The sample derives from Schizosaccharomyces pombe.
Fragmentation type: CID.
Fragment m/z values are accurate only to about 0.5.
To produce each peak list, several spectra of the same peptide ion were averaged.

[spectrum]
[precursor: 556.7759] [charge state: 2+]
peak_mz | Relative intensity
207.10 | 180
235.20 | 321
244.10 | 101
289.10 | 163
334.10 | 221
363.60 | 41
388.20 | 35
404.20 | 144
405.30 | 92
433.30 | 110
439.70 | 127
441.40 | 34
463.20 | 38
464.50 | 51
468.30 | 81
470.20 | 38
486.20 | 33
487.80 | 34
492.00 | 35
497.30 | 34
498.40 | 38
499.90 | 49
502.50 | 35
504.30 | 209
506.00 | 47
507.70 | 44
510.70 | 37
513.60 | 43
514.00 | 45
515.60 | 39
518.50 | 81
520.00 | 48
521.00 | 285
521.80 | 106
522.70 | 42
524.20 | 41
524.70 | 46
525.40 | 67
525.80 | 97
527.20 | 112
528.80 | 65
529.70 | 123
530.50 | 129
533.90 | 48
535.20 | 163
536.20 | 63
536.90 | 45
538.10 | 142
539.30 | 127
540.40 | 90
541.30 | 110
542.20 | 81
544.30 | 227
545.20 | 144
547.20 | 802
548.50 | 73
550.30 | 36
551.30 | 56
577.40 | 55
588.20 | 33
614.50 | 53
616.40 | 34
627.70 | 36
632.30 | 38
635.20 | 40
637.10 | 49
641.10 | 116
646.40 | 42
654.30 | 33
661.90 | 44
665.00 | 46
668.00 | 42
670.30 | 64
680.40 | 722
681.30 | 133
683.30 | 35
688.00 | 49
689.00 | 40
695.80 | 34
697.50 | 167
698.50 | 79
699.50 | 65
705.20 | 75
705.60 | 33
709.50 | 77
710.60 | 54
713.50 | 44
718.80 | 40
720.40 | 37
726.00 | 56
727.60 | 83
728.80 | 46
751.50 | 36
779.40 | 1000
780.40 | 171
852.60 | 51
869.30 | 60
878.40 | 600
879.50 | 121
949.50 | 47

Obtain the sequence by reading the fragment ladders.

From precursor m/z 556.7759 and charge 2+, the neutral mass comes to 1111.537 Da.

y series, reading in from the C-terminus, initial value water plus a proton (19.018):
y2 244.10: +225.08 = a gap (could be K/Q + P, in either order)
y? 404.20: +160.10 = a gap (could be C + G, in either order)
y? 551.30: +147.10 = F
y? 680.40: +129.10 = E
y? 779.40: +99.00 = V
y? 878.40: +99.00 = V
y? 949.50: +71.10 = A
MH+ minus the last y ion: 163.04 = Y

b ions in order from the N-terminus, measured from a proton (1.007):
b? 235.20: +234.19 = unidentified residues
b? 334.10: +98.90 = V
b? 433.30: +99.20 = V
b? 709.50: +276.20 = a gap (could be E + F, or E + M(+15.99), or L/I + Y, in either order)
b? 869.30: +159.80 = a gap (could be C + G, in either order)
Gap from the last b ion to MH+ - H2O: 225.23 = a gap (could be K/Q + P, in either order)

Combined: YAVVEF[159.80][225.08]. These steps give only the mass of each gap.

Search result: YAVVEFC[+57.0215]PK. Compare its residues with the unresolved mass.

159.80 = C[+57.0215] (calculated 160.031)
225.08 = PK (calculated 225.148)
The whole peptide comes to 1111.537 Da, against 1111.537 measured.

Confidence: confident, 99%
Assigned peaks: 244.10 is y2, 404.20 is y3, 551.30 is y4, 680.40 is y5, 779.40 is y6, 878.40 is y7, 439.70 is y7²⁺, 949.50 is y8, 235.20 is b2, 334.10 is b3, 433.30 is b4, 709.50 is b6, 869.30 is b7, 544.30 is b5-H2O, 207.10 is a2, 681.30 is y5 13C, 780.40 is y6 13C, 879.50 is y7 13C